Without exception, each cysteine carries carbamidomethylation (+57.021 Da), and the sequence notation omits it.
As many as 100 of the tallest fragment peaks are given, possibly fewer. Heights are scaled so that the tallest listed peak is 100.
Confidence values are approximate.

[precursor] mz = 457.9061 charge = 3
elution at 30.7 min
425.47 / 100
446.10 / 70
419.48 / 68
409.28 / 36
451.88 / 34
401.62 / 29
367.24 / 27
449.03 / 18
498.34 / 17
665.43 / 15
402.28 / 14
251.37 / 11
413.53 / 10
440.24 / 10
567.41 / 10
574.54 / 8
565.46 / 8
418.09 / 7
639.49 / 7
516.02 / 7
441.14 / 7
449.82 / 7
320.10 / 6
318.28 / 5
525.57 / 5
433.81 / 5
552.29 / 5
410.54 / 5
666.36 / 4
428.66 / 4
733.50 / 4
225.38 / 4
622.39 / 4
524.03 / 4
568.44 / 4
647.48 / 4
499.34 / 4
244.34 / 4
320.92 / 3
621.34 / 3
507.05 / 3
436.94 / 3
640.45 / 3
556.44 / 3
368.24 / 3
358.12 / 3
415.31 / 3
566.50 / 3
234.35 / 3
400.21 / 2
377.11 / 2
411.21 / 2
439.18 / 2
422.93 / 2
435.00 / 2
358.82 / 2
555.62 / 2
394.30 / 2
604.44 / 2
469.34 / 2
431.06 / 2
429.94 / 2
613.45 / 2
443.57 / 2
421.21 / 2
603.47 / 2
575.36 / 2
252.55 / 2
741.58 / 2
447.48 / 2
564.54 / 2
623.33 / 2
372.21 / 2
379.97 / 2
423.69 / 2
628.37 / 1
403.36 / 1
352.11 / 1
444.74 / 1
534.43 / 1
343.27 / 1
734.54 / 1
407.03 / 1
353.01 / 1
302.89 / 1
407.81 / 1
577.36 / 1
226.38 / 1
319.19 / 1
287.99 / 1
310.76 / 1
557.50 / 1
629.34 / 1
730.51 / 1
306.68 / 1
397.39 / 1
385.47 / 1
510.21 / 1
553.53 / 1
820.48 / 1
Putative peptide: SHTLLSPS(ph)PKPK
Certainty: confident
Molecular formula: C58H99N16O20P
Monoisotopic mass: 1370.6959 Da
Mass error: +0.4 ppm
Matched intensity: 32%
From protein: Potassium voltage-gated channel subfamily KQT member 1 (Kcnq1, P97414)
Order not fixed by the main ion series: S1-L4, P7-S8, P9-P11
Peaks accounted for:
ion	m/z
y6^2	367.24
y7-H2O^2	401.62
b11^3	409.28
p-H3PO4^3	425.47
b4	439.18
y4	469.34
b10-H3PO4^2	516.02
b5	552.29
b6	639.49
b6 M+1	640.45
y6	733.50
y6 M+1	734.54

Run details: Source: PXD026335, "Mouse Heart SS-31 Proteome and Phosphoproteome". This sample is of Mus musculus origin. Sample conditions: material: heart; extract: phosphopeptide enrichment (Fe-IMAC); method: LTQ Orbitrap Velos, CID ion trap MS/MS. The protein sample was treated with trypsin for digestion. Precursors were fragmented using CID. Low-resolution MS/MS; allow 0.5 m/z on fragment masses.